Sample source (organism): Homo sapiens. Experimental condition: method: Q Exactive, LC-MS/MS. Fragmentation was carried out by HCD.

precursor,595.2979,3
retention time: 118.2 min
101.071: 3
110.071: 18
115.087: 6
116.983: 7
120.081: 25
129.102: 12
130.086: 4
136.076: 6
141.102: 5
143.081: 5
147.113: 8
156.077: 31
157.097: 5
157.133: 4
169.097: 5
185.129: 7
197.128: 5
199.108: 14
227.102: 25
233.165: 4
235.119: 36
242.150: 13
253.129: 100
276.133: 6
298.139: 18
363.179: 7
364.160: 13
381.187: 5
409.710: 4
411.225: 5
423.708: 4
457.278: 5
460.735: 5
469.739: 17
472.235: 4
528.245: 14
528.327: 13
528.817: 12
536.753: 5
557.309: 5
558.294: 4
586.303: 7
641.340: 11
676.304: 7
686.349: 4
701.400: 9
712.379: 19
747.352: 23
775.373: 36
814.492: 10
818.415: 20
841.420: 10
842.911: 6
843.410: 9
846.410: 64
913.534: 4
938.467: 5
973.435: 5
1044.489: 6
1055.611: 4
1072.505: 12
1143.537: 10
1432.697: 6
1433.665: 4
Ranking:
* VGGERFEAPEALFQPH (confidence 99%)
PTMs: none; Precursor error: +1.6 ppm; Matched intensity: 77%; Backbone bonds with an ion: 10 of 15; Taxon: Homo sapiens; Measured neutral mass: 1782.872 Da; Stretches of unproven order: G3-E7, L12-F13
Annotation:
| m/z | ion |
|---|---|
| 101.07 | Q immonium |
| 110.07 | H immonium |
| 120.08 | F immonium |
| 129.10 | a2 |
| 141.10 | internal AP-CO |
| 156.08 | y1 |
| 157.10 | b2 |
| 157.13 | internal AL-CO |
| 169.10 | internal AP |
| 185.13 | internal AL |
| 199.11 | internal PE-CO |
| 227.10 | internal PE |
| 235.12 | y2-H2O |
| 253.13 | y2 |
| 276.13 | internal FQ |
| 298.14 | internal EAP |
| 363.18 | y3-H2O |
| 364.16 | y3-NH3 |
| 381.19 | y3 |
| 411.23 | internal PEAL |
| 423.71 | b8(2+) |
| 460.74 | y8-H2O(2+) |
| 469.74 | y8(2+) |
| 472.24 | b9(2+) |
| 528.25 | b10-NH3(2+) |
| 536.75 | b10(2+) |
| 558.29 | internal PEALF |
| 641.34 | y5 |
| 686.35 | internal PEALFQ |
| 712.38 | y6 |
| 775.37 | b7 |
| 818.42 | a8 |
| 841.42 | y7 |
| 842.91 | y15(2+) |
| 843.41 | y15(2+) isotope |
| 846.41 | b8 |
| 938.47 | y8 |
| 1072.51 | b10 |
| 1143.54 | b11 |